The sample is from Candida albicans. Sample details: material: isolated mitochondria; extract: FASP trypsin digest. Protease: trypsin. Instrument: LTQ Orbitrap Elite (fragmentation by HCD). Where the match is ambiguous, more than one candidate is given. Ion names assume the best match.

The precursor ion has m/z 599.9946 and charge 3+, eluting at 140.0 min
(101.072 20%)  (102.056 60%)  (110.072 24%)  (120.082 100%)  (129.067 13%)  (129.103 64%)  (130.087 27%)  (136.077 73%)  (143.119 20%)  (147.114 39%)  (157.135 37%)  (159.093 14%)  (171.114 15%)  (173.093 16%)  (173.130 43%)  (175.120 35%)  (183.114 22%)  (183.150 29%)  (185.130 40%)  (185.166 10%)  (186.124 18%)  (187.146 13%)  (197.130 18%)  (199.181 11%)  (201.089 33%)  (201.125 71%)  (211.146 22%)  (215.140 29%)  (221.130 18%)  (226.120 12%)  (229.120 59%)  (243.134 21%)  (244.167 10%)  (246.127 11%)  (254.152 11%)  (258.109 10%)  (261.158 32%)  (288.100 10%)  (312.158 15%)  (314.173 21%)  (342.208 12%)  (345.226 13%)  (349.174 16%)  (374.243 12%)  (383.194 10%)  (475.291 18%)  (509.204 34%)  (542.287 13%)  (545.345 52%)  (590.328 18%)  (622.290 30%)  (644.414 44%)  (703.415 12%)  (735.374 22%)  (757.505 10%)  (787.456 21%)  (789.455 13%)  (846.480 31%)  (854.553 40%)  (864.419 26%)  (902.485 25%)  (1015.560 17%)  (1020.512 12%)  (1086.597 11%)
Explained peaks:
y1+: 175.120
y3+: 345.226
y5+: 545.345
y6+: 644.414
y7+: 757.505
y8+: 854.553
b2+: 229.120
a2+: 201.125
immonium Q: 101.072
immonium E: 102.056
Rank 1: LDESLEQEPLVSLLGR - high, 90%
Modified residues: none | Calculated monoisotopic mass: 1796.9520 Da | From protein: Gcn1p (GCN1, A0A1D8PIR2) | Taxon: Candida albicans | Order taken from the database: L1-D2, E3-E8, S12-L13, L14-G15